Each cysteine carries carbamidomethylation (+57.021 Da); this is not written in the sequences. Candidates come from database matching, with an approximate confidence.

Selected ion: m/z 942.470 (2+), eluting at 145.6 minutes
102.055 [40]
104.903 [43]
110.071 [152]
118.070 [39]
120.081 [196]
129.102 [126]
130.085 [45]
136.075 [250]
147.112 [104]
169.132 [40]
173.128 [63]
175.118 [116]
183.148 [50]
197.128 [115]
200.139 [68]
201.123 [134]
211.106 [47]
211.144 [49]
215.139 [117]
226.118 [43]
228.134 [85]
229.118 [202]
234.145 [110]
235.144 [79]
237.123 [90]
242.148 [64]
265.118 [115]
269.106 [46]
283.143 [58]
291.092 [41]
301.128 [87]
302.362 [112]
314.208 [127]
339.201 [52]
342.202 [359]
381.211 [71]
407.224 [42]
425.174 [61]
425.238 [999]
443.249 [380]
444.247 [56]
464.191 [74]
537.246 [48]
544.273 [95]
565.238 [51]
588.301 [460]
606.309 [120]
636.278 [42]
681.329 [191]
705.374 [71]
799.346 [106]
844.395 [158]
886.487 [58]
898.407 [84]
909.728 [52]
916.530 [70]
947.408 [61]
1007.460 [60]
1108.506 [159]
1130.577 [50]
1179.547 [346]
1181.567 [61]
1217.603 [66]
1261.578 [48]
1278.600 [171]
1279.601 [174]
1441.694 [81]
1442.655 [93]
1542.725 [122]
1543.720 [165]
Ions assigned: 147.112 = y1, 234.145 = y2, 381.211 = y3, 544.273 = y4, 681.329 = y5, 844.395 = y6, 1007.460 = y7, 1108.506 = y8, 1179.547 = y9, 1278.600 = y10, 1441.694 = y11, 1542.725 = y12, 229.118 = b2, 342.202 = b3, 443.249 = b4, 606.309 = b5, 705.374 = b6, 129.102 = y1-H2O, 130.085 = y1-NH3, 1261.578 = y10-NH3, 211.106 = b2-H2O, 425.238 = b4-H2O, 588.301 = b5-H2O, 201.123 = a2, 314.208 = a3, 197.128 = internal IT-H2O, 215.139 = internal IT, 237.123 = internal TY-CO, 265.118 = internal TY, 301.128 = internal YH, 464.191 = internal YYH, 565.238 = internal TYYH, 110.071 = imm(H), 120.081 = imm(F), 136.075 = imm(Y), 444.247 = b4 isotope, 1279.601 = y10 isotope, 1543.720 = y12 isotope
Best candidate: [Formyl]-SIITYVATYYHYFSK [high]
Molecular formula: C92H126N18O25; Monoisotopic mass: 1882.9142 Da; Intensity explained: 76%; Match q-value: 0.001

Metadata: The study's record names Mus musculus and Rattus norvegicus. Recorded for this sample: material: brain membrane fraction; treatment: none (input membranes); method: Q Exactive HF-X, HCD top25. Enzyme: trypsin. Fragmentation technique: HCD.